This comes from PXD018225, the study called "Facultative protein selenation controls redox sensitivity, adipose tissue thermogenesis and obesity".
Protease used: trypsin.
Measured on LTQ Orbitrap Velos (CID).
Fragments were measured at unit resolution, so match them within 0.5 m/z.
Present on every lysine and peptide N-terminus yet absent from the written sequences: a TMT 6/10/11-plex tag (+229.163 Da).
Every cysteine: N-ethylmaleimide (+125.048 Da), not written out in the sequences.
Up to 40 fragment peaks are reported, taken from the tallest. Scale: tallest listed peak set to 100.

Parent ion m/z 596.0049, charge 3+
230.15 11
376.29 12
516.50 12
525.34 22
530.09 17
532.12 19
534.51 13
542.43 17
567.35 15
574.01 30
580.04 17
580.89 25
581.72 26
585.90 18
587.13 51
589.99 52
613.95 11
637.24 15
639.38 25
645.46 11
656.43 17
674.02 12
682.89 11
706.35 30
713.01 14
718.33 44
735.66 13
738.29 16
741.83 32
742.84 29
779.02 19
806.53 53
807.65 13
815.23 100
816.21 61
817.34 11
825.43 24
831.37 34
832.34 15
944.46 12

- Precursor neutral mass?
  From (m/z − 1.00728) × 3 we get 1784.993 Da.

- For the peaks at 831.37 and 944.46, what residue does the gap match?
  The residue matching the gap of 113.09 is leucine or isoleucine (L/I), residue mass 113.08.

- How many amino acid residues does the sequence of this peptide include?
  The peptide has 13 residues.

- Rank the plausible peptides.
  SQSWILSVNPNRR (99%)

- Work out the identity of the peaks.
  516.50 is b7 2+ | 525.34 is y4-NH3 | 532.12 is b3 | 542.43 is y4 | 589.99 is precursor-H2O 3+ | 613.95 is b9-H2O 2+ | 639.38 is y5-NH3 | 656.43 is y5 | 718.33 is b4 | 735.66 is y12 2+ | 806.53 is b12 2+ | 831.37 is b5 | 832.34 is b5 M+1 | 944.46 is b6

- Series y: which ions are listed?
  y4, y5 and y12.

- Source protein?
  Testis-expressed protein 10 (Tex10, Q3URQ0), residues 205 to 217.

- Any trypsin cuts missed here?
  1 skipped, after R12.

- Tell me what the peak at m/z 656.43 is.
  The m/z 656.43 peak is y5, meaning the last 5 residues (NPNRR), charge 1+.